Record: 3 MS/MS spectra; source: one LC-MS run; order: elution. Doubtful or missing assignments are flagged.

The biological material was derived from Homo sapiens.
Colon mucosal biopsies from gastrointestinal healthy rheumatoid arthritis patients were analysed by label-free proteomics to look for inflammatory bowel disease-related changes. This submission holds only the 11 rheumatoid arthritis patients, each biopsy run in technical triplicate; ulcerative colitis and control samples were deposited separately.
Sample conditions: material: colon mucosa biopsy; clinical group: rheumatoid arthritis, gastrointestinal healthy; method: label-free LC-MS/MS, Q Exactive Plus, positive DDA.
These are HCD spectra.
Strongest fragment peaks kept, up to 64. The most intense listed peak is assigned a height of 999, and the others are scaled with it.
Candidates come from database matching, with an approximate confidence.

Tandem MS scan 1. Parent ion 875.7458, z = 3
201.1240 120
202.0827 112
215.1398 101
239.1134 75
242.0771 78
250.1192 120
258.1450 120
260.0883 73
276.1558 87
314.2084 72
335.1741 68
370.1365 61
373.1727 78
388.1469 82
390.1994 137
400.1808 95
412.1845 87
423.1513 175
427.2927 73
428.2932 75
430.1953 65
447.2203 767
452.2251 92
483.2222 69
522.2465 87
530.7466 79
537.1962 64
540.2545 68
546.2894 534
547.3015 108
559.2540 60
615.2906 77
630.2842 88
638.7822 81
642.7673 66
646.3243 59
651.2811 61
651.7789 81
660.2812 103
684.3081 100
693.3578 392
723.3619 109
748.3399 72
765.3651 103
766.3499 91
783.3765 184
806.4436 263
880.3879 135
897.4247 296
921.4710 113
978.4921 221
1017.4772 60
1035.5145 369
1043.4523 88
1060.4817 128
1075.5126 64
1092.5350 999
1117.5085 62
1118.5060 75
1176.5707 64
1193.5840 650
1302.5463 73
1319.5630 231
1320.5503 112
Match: SN[+0.9840]SRHTVNYGSDLTGGGDLFVGNEK - possible, 55% / SNSR[+0.9840]HTVNYGSDLTGGGDLFVGNEK - possible, 45%
Organism: Homo sapiens
Measured neutral mass: 2624.216 Da
Ions assigned, assuming the first: int TV (201.12), int LT (215.14), int HT (239.11), int GSD-H2O (242.08), y_2-H2O+ (258.15), int GSD (260.09), y_2+ (276.16), y_3-NH3+ (373.17), y_3+ (390.20), int VGNE (400.18), int YGSD (423.15), y_4-NH3+ (430.20), y_4+ (447.22), int HTVN (452.23), b_9++ (530.75), y_5+ (546.29), b_10++ (559.25), b_12-H2O++ (651.28), b_12-NH3++ (651.78), b_12++ (660.28), b_6+ (684.31), y_6+ (693.36), b_7-H2O+ (765.37), b_7-NH3+ (766.35), b_7+ (783.38), y_7+ (806.44), b_8-NH3+ (880.39), b_8+ (897.42), y_8+ (921.47), y_9+ (978.49), y_10+ (1035.51), b_9-NH3+ (1043.45), b_9+ (1060.48), y_11-NH3+ (1075.51), y_11+ (1092.54), b_10+ (1117.51), b_10+ isotope (1118.51), y_12+ (1193.58), b_12-NH3+ (1302.55), b_12+ (1319.56)

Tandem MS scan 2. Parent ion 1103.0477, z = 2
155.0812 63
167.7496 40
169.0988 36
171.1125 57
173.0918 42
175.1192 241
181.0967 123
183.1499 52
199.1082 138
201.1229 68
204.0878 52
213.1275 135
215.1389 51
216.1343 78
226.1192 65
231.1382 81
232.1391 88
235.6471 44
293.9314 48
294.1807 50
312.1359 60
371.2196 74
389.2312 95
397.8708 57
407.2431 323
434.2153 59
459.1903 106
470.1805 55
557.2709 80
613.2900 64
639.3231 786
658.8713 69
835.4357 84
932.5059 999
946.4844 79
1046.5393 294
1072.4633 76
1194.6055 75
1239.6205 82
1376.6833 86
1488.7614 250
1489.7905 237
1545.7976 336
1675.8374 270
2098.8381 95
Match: SLPTMEGPPTFNPPVPYFGR via the M+1 peak - probable, 90%
Formula: C103H150N24O28S
Theoretical neutral mass: 2203.0772 Da
Bond coverage: 9 of 19
Organism: Homo sapiens
Measured neutral mass: 2204.081 Da (M+1 peak)
Ions assigned: int GP (155.08), int PT-CO (171.11), y_1+ (175.12), int PT-H2O (181.10), int PT (199.11), b_2+ (201.12), y_2+ (232.14), int PPV (294.18), int PTME (459.19), int PPTFN (557.27), y_5+ (639.32), y_7+ (835.44), y_8+ (932.51), y_9+ (1046.54), y_13+ (1488.76), y_14+ (1545.80)

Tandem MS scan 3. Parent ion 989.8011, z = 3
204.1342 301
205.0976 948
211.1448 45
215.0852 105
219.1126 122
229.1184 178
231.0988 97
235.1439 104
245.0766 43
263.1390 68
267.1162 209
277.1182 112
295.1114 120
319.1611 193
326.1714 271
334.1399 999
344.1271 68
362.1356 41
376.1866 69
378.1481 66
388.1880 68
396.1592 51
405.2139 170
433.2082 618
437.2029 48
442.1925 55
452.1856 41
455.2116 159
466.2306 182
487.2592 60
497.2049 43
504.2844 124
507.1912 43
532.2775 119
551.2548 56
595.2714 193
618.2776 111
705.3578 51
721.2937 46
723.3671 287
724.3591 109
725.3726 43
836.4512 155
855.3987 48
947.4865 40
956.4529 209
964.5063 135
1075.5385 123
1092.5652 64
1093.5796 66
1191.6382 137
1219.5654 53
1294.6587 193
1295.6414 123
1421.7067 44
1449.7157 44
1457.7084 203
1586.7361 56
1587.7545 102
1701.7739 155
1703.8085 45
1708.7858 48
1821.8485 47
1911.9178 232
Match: FEVVYMTEPIDEYC[+57.0215]VQQLKEFDGK - probable, 90%
Formula: C134H199N29O43S2
Theoretical neutral mass: 2966.3718 Da
Bond coverage: 11 of 23
Measured neutral mass: 2966.381 Da
Ions assigned: y_2+ (204.13), b_2+ (277.12), y_3+ (319.16), int PID (326.17), int MTE-H2O (344.13), int MTE (362.14), b_3+ (376.19), int YMT-H2O (378.15), int YMT (396.16), int KEF (405.21), int EPID (455.21), y_4+ (466.23), y_5+ (595.27), int PIDEY (618.28), y_6-H2O+ (705.36), y_6+ (723.37), y_7+ (836.45), y_8-NH3+ (947.49), y_8+ (964.51), y_9-NH3+ (1075.54), y_9+ (1092.57), y_10+ (1191.64)